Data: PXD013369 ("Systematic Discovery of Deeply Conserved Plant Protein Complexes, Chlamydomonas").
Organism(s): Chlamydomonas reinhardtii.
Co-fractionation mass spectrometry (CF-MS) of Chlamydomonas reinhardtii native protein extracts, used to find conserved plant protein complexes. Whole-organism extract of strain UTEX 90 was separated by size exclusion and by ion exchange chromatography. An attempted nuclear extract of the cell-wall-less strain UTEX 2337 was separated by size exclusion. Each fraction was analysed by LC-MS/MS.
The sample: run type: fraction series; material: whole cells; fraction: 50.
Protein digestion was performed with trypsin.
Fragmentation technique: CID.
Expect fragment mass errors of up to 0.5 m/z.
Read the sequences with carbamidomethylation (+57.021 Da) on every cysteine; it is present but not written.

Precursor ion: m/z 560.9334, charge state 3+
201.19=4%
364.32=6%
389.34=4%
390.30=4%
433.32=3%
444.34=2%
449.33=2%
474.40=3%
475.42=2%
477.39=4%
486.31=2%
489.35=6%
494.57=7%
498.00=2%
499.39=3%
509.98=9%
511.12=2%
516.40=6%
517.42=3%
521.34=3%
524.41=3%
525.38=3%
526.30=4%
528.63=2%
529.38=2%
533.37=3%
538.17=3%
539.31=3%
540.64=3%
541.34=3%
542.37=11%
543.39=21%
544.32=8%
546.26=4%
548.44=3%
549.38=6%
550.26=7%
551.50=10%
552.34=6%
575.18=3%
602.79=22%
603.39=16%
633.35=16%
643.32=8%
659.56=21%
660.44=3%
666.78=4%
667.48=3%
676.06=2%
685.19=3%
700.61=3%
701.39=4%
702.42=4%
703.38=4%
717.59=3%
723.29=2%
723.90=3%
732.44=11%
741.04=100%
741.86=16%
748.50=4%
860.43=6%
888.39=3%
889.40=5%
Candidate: AEYIWADGNEGKAEK
Confidence: very strong
PTMs: none
Elemental formula: C74H109N19O26
Calculated monoisotopic mass: 1679.7791 Da
Precursor error: -0.4 ppm
Matched intensity: 36%
Bonds covered: 4 of 14
Protein: Glutamine synthetase (CHLRE_12g530600v5, A0A2K3D4S4)
Residues: 36-50
Observed mass: 1679.778 Da
Peaks accounted for:
201.19=4% b2
364.32=6% unknown
389.34=4% unknown
390.30=4% unknown
433.32=3% unknown
444.34=2% unknown
449.33=2% unknown
474.40=3% unknown
475.42=2% unknown
477.39=4% unknown
486.31=2% unknown
489.35=6% unknown
494.57=7% unknown
498.00=2% unknown
499.39=3% unknown
509.98=9% y10^2+
511.12=2% unknown
516.40=6% unknown
517.42=3% unknown
521.34=3% unknown
524.41=3% unknown
525.38=3% unknown
526.30=4% unknown
528.63=2% unknown
529.38=2% unknown
533.37=3% unknown
538.17=3% unknown
539.31=3% unknown
540.64=3% unknown
541.34=3% unknown
542.37=11% unknown
543.39=21% unknown
544.32=8% unknown
546.26=4% unknown
548.44=3% unknown
549.38=6% unknown
550.26=7% unknown
551.50=10% unknown
552.34=6% unknown
575.18=3% unknown
602.79=22% y11^2+
603.39=16% unknown
633.35=16% unknown
643.32=8% y6-18
659.56=21% y12^2+
660.44=3% unknown
666.78=4% unknown
667.48=3% unknown
676.06=2% unknown
685.19=3% unknown
700.61=3% unknown
701.39=4% unknown
702.42=4% unknown
703.38=4% unknown
717.59=3% unknown
723.29=2% unknown
723.90=3% unknown
732.44=11% unknown
741.04=100% y13^2+
741.86=16% unknown
748.50=4% unknown
860.43=6% unknown
888.39=3% unknown
889.40=5% unknown